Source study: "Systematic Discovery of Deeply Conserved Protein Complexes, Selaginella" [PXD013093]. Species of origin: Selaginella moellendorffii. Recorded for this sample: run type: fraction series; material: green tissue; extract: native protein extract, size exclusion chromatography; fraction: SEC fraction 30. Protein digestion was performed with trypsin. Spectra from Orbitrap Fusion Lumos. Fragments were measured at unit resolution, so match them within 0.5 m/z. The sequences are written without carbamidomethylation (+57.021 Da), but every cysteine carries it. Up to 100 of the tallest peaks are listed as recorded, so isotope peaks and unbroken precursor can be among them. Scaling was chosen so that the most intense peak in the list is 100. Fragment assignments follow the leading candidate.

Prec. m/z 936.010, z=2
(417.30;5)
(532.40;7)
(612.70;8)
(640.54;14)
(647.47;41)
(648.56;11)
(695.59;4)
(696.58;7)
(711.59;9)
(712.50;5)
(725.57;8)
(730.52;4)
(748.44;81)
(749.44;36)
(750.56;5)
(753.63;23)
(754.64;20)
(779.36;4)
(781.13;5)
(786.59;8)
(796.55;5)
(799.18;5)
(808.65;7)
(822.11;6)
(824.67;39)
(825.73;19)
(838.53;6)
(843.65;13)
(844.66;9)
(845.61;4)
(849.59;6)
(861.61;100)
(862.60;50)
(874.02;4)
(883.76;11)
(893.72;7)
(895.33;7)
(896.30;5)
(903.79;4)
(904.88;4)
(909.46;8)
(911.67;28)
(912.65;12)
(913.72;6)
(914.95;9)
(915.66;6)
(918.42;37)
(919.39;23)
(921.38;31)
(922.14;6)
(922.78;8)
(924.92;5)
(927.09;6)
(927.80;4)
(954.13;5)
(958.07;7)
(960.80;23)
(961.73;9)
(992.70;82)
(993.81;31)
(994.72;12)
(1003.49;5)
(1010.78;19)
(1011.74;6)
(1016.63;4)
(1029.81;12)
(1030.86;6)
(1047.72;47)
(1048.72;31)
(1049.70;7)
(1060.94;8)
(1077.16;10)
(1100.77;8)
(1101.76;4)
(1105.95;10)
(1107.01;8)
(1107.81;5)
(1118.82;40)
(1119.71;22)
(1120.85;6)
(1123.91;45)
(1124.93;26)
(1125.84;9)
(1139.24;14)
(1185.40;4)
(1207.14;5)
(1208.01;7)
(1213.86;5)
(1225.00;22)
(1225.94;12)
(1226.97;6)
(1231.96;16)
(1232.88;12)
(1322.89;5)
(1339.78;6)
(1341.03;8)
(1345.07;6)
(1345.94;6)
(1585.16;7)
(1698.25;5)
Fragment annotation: y3 (417.30); y4 (532.40); b7 (640.54); y5 (647.47); y5 isotope (648.56); a8 (725.57); y6-H2O (730.52); y6 (748.44); y6 isotope (749.44); b8 (753.63); b9 (824.67); b9 isotope (825.73); y7-H2O (843.65); y7-H2O isotope (844.66); y7 (861.61); y7 isotope (862.60); b10-H2O (893.72); b10 (911.67); b10 isotope (912.65); y8 (960.80); y8 isotope (961.73); b11-H2O (992.70); b11-H2O isotope (993.81); b11 (1010.78); b11 isotope (1011.74); y9 (1047.72); y9 isotope (1048.72); y10-H2O (1100.77); y10 (1118.82); y10 isotope (1119.71); b12 (1123.91); b12 isotope (1124.93); y11-H2O (1213.86); b13 (1225.00); b13 isotope (1225.94); y11 (1231.96); y11 isotope (1232.88); b14 (1339.78)
Match: GADAVLLIASVLTDDELR, probability 0.99
Modifications: none | Calculated mass: 1870.0048 Da | Matched intensity: 67% | Bonds covered: 9 of 17 | Order not fixed by the main ion series: G1-L7, E16-R18